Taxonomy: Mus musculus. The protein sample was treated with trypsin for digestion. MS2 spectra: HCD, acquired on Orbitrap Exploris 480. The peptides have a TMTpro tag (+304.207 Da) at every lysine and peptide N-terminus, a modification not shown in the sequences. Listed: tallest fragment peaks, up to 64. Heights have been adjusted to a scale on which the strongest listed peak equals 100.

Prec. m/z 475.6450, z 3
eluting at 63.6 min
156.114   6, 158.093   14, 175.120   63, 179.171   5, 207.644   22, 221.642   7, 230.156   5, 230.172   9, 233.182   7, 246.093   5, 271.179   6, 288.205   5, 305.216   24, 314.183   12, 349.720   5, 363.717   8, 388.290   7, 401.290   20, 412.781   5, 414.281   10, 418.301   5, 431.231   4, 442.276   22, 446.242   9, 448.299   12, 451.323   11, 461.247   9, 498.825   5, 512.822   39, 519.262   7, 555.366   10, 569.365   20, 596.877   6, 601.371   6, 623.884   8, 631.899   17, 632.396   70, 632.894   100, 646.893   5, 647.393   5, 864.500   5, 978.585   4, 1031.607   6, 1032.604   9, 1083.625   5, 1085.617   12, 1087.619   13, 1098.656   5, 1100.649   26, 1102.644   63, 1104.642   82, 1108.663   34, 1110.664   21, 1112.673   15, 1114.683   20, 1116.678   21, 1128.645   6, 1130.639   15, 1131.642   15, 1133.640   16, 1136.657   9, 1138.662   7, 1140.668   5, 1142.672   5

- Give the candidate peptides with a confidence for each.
  SKAELLR
Estimated confidence: very high

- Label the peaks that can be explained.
  y1-NH3 (158.093), y1 (175.120), y2-NH3 (271.179), y2 (288.205), tag ion (305.216), y3 (401.290), b2++ (412.781), b3++ (448.299), b4++ (512.822), b5++ (569.365), y5 (601.371)

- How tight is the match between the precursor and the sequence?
  By calculation the m/z is 475.6409, which means an error of +8.7 ppm.

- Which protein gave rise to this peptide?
  Pleckstrin homology-like domain family B member 1 (Phldb1, Q6PDH0), residues 838 to 844.

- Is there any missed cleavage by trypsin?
  The enzyme failed to cut after K2, giving a count of 1.

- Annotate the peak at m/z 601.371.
  The ion observed at m/z 601.371 is y5. It represents the last 5 residues (AELLR), charge 1+.